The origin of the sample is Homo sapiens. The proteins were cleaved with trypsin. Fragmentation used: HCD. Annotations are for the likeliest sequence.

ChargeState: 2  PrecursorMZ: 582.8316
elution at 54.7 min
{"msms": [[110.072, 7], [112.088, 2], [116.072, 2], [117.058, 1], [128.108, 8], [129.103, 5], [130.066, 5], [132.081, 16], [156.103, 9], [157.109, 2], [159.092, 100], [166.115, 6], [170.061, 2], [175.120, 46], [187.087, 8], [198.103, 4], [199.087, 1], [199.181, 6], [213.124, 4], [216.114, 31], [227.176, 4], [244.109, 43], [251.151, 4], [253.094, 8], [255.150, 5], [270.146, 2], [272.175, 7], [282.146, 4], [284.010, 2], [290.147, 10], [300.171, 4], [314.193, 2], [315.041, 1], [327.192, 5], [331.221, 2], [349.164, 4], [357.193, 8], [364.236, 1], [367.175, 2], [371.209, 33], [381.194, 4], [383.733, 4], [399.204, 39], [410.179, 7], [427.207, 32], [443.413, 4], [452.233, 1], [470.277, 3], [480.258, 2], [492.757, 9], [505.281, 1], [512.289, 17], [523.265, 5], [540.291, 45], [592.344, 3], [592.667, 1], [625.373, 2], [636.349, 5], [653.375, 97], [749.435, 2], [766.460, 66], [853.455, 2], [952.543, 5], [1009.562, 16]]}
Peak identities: 175.120: y(1) +R | 290.147: y(2) +D | 427.207: y(3) +H | 540.291: y(4) +I | 653.375: y(5) +L | 327.192: y(5) 2+ | 766.460: y(6) +I | 383.733: y(6) 2+ | 952.543: y(7) +W | 1009.562: y(8) +G | 505.281: y(8) 2+ | 156.103: b(1) +[Acetyl]-L | 213.124: b(2) +G | 399.204: b(3) +W | 512.289: b(4) +I | 625.373: b(5) +L | 157.109: y(1)-H2O | 410.179: y(3)-NH3 | 523.265: y(4)-NH3 | 636.349: y(5)-NH3 | 749.435: y(6)-NH3 | 381.194: b(3)-H2O | 128.108: a(1) | 371.209: a(3) | 199.181: int(IL-CO) | 216.114: int(GW-CO) | 227.176: int(IL) | 244.109: int(GW) | 251.151: int(IH) | 253.094: int(HD) | 272.175: int(WI-CO) | 300.171: int(WI) | 357.193: int(GWI) | 364.236: int(LIH) | 470.277: int(GWIL) | 110.072: imm(H) | 112.088: imm(R-NH3) | 159.092: imm(W)
Leading candidate: [Acetyl]-LGWILIHDR
Confidence: confident
Chemical formula: C55H85N15O13
Error: +3.0 ppm
Explained intensity: 88%
Bond coverage: 8 of 8
Source protein: Tyrosine aminotransferase (TAT, P17735)
Residues: 289-297
Protein's organism: Homo sapiens
Neutral mass: 1163.649 Da
Order not shown by the fragments: none